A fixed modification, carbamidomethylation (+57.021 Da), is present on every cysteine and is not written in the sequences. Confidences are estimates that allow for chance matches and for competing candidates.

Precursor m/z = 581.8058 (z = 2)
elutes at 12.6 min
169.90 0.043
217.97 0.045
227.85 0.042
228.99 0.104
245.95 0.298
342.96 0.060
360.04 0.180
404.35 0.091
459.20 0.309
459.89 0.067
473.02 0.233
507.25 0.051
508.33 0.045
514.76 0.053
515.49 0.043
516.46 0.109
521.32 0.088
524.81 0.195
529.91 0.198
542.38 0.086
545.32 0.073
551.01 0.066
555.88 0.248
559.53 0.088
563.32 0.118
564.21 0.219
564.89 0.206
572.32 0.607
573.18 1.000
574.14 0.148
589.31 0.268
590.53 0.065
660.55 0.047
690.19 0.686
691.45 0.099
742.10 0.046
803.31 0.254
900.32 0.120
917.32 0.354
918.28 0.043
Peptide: NMNLTGQTKR
Reliability: 99%
Runners-up: nothing close
Monoisotopic mass: 1161.5924 Da
Error: +4.0 ppm
Share of listed intensity explained: 55%
Cleavages seen: 6 of 9
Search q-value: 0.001
Protein match: Septation ring formation regulator EzrA (ezrA, A0A2T5IR57)
Fragment annotation:
mz,ion
690.19,y6+
572.32,prec-H2O++
917.32,y8+
459.20,y8++
245.95,b2+
589.31,y5+
803.31,y7+
473.02,b4+
524.81,y9++
360.04,b3+
900.32,y8-NH3+
228.99,b2-NH3+
404.35,y3+
342.96,b3-NH3+
742.10,b7-NH3+
217.97,a2+
918.28,y8+ M+1
227.85,b2-H2O+

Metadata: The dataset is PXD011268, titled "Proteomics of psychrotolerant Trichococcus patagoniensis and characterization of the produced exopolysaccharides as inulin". Material from Trichococcus patagoniensis was analysed. The sample: strain: DSM 18806T; material: cells; treatment: growth at 0 °C; extract: French press lysate, in-gel tryptic digest; fraction: gel slice b. Peptides were generated by digestion with trypsin. Peptides were fragmented with CID and the spectra were recorded on LTQ Orbitrap. The fragment scans are low resolution (about ±0.5 m/z).